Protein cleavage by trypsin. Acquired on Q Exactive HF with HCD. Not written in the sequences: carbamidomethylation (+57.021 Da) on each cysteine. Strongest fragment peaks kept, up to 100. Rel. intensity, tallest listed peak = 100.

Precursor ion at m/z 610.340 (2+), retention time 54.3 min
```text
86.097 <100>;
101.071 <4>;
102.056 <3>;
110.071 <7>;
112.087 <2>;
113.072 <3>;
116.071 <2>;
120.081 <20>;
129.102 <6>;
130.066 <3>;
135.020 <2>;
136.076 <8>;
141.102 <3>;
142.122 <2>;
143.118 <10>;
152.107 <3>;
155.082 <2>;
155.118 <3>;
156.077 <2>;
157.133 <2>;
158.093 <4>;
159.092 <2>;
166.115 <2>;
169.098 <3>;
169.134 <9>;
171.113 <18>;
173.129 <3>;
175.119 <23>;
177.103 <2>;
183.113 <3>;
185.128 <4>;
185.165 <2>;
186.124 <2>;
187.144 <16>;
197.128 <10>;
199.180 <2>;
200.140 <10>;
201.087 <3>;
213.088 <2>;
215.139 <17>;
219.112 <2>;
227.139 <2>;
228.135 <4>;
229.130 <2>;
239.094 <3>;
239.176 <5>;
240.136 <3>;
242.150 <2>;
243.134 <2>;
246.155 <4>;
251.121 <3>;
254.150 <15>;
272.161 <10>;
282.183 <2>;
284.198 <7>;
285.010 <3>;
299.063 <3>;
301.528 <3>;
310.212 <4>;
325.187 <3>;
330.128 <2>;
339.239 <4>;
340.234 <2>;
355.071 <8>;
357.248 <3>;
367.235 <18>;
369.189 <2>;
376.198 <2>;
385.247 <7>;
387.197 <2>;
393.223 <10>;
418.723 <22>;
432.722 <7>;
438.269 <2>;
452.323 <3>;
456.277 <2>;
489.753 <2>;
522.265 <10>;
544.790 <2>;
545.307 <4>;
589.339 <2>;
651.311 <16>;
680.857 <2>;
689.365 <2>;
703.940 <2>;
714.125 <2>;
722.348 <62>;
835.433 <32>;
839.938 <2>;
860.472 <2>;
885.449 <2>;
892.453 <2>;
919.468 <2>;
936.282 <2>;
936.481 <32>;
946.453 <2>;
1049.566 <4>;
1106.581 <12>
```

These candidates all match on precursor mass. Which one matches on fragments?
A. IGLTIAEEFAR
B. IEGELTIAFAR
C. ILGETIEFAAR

A; IGLTIAEEFAR. Matched fragment ions of the b and y series: 13 for A, 5 for B and 5 for C.

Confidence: 0.99
Fragment annotation: Imm-L/I = 86.097 | Imm-E = 102.056 | Imm-R-NH3 = 112.087 | Imm-F = 120.081 | a2 = 143.118 | internal IA-CO = 157.133 | y1-NH3 = 158.093 | b2 = 171.113 | y1 = 175.119 | internal IA = 185.128 | internal LT-CO = 187.144 | internal LT-H2O = 197.128 | internal AE = 201.087 | internal LT = 215.139 | internal FA = 219.112 | y2-NH3 = 229.130 | y2 = 246.155 | internal GLT-H2O = 254.150 | internal GLT = 272.161 | b3 = 284.198 | internal AEE = 330.128 | a4 = 357.248 | b4-H2O = 367.235 | y3-NH3 = 376.198 | b4 = 385.247 | y3 = 393.223 | y4 = 522.265 | y10-H2O 2+ = 544.790 | y5 = 651.311 | y6 = 722.348 | y7 = 835.433 | y8 = 936.481 | y9 = 1049.566 | y10 = 1106.581